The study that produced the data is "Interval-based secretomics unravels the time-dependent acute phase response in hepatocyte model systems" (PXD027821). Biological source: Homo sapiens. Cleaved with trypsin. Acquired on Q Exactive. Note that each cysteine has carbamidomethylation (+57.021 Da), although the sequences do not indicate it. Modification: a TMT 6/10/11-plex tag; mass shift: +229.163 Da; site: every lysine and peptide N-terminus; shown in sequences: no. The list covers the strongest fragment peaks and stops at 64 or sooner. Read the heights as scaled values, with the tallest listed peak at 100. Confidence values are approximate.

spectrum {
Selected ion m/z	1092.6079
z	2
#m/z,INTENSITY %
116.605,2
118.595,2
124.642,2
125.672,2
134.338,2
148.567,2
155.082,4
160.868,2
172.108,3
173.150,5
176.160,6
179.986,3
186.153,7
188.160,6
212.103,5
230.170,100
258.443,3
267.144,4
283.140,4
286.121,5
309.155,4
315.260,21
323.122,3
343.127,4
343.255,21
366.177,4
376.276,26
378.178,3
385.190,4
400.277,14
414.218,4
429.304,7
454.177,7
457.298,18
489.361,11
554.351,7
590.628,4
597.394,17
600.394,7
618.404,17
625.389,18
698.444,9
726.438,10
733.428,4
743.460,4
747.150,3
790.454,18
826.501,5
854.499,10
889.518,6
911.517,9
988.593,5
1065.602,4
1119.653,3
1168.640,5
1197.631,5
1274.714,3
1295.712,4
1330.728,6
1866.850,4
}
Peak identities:
y1	376.276
y2	489.361
y3	618.404
y4	733.428
y5	790.454
y6	889.518
y7	988.593
y11	1330.728
b1	343.255
b2	400.277
b3	457.298
b4	554.351
b5	625.389
b6	726.438
b7	854.499
b8	911.517
b10	1065.602
b12	1295.712
y3-H2O	600.394
a1	315.260
a3	429.304
a5	597.394
a6	698.444
a7	826.501
internal-GP	155.082
internal-GGP	212.103
internal-QGP	283.140
internal-PGM	286.121
internal-PGMV	385.190
tag ion	230.170
Best candidate: IGGPATQGPGMVVGDELK (0.99)
Modifications: only the fixed ones
Chemical formula: C90[13C]8H164N22[15N]2O29S
Theoretical neutral mass: 2183.2026 Da
Explained intensity: 78%
Organism: Homo sapiens
Measured neutral mass: 2183.201 Da
Stretches of unproven order: P9-G10